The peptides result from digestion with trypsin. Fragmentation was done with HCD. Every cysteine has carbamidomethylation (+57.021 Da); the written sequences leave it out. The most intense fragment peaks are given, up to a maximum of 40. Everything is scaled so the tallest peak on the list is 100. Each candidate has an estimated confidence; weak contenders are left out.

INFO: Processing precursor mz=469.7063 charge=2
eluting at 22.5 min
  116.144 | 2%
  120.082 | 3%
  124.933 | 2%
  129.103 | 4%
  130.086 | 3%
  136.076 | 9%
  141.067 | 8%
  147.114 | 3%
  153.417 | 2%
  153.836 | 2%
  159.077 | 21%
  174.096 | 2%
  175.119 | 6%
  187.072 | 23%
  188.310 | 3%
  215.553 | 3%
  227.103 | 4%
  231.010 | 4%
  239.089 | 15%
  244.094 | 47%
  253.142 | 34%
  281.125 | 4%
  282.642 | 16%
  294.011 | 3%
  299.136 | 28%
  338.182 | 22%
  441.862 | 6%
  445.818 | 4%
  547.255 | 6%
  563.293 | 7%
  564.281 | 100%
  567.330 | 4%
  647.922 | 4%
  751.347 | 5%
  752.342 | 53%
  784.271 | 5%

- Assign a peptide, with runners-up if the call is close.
    GEGMPQ[+0.9840]YR: confident, 99%

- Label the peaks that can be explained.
  y1 +R 175.119
y2 +Y 338.182
y4 +PQ[+0.9840] 564.281
y4(2+) 282.642
y6 +GM 752.342
b2 +GE 187.072
b3 +G 244.094
y4-NH3 547.255
a2 159.077
int PQ[+0.9840] 227.103
immonium Y 136.076